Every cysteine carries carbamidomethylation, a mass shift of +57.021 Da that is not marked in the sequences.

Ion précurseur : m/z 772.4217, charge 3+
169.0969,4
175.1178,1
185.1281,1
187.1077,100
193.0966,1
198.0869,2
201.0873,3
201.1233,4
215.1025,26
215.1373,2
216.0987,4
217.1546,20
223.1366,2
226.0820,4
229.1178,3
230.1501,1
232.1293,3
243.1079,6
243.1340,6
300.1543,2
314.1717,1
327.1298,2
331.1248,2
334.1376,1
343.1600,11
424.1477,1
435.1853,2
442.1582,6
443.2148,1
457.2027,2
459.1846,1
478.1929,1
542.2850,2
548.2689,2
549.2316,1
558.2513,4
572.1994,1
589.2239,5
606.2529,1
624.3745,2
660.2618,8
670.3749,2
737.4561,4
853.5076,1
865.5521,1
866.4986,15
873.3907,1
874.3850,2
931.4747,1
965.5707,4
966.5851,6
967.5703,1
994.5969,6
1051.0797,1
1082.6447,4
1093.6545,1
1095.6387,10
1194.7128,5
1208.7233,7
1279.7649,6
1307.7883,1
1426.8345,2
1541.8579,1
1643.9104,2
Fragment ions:
217.1546: y2 +VV
1082.6447: y10
1051.0797: y19++
215.1025: b2 +DV
343.1600: b3 +Q
457.2027: b4 +N
558.2513: b5 +T
187.1077: a2
185.1281: internal AL
198.0869: internal NT-H2O
201.0873: internal AE
201.1233: internal EV-CO
215.1373: internal LT
216.0987: internal NT
229.1178: internal EV
230.1501: internal TK
243.1079: internal QN
243.1340: internal EL
300.1543: internal VAE
314.1717: internal AEL
331.1248: internal NTD
334.1376: internal DFA
435.1853: internal TDFA
443.2148: internal AELE
459.1846: internal QNTD
478.1929: internal NTDF
624.3745: internal PVKVAE
Proposed peptide: DVQNTDFALTKPVKVAELEVV
Estimated confidence: very likely
Close rivals: nothing close
Modified residues: none
Calculated mass: 2314.2420 Da
Explained intensity: 63%
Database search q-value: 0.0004
Organism: Nitrososphaera viennensis

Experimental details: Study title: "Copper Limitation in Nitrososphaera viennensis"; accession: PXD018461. The sample originates from Nitrososphaera viennensis EN76. Biomass filtered, bead-beating lysis, TRIzol protein extraction, methanol/acetone wash, in-solution Lys-C/trypsin digestion, desalting; 0.5 µg peptides on EASY-Spray C18, label-free DDA HCD on Q Exactive Plus. Sample details: strain: EN76; material: cells; treatment: copper limitation (TETA chelator); time: 13 days; extract: TRIzol protein extract. Digestion enzyme: trypsin. Instrument: Q Exactive Plus. Fragment m/z values are singly charged equivalents where a charge could be assigned, and as recorded otherwise.